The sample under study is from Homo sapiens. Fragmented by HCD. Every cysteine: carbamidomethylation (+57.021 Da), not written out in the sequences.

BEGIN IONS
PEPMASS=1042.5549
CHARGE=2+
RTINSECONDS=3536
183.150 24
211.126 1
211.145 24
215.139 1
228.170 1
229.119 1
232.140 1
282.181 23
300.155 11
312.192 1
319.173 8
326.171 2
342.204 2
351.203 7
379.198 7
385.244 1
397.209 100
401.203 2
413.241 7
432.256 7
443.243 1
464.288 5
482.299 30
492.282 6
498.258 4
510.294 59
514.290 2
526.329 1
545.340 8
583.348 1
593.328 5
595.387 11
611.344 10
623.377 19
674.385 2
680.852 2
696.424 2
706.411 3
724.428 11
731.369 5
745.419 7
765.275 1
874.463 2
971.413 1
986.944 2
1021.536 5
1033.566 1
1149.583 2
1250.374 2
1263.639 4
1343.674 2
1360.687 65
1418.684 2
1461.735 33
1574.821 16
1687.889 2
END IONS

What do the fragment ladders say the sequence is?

Taking the precursor at m/z 1042.5549 with its charge of 2+, we get a neutral mass of 2083.095 Da.

y series | from C-terminus | start H2O + H+ (19.018):
y2 232.140: +213.122 = a gap consistent with G + R, or N + V
y3 319.173: +87.033 = S
y4 432.256: +113.083 = L/I
y5 545.340: +113.084 = L/I
y6 674.385: +129.045 = E
y7 745.419: +71.034 = A
y8 874.463: +129.044 = E
y9 1021.536: +147.073 = F
y10 1149.583: +128.047 = Q
y11 1263.639: +114.056 = N
y12 1360.687: +97.048 = P
y13 1461.735: +101.048 = T
y14 1574.821: +113.086 = L/I
y15 1687.889: +113.068 = L/I
Subtracting the last y ion from MH+: 396.21 = an unread stretch

The b series goes from the N-terminus, and its starting value is a proton (1.007):
b2 211.145: +210.138 = a gap consistent with L/I + P
b3 282.181: +71.036 = A
b4 397.209: +115.028 = D
b5 510.294: +113.085 = L/I
b6 623.377: +113.083 = L/I
b7 724.428: +101.051 = T

From these steps alone: [210.138 Da]ADLLTPNQFEAELLS[213.122 Da]. Any L could be I.

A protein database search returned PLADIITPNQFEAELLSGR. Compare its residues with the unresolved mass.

210.138 = PL (calculated 210.137)
213.122 = GR (calculated 213.123)
Peptide mass: 2083.095 Da (calculated).

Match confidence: 99%
Fragment matches:
- a(2), 183.150
- b(2), 211.145
- int(IT), 215.139
- int(DI), 229.119
- y(2), 232.140
- b(3), 282.181
- int(LAD), 300.155
- int(ITP), 312.192
- y(3), 319.173
- int(DII), 342.204
- b(4)-H2O, 379.198
- b(4), 397.209
- int(LADI), 413.241
- y(4), 432.256
- a(5), 482.299
- b(5)-H2O, 492.282
- b(5), 510.294
- y(5), 545.340
- b(6), 623.377
- y(6), 674.385
- y(12)(2+), 680.852
- b(7)-H2O, 706.411
- b(7), 724.428
- y(13)(2+), 731.369
- y(7), 745.419
- y(8), 874.463
- y(9), 1021.536
- y(10), 1149.583
- y(11), 1263.639
- y(12)-NH3, 1343.674
- y(12), 1360.687
- y(13), 1461.735
- y(14), 1574.821
- y(15), 1687.889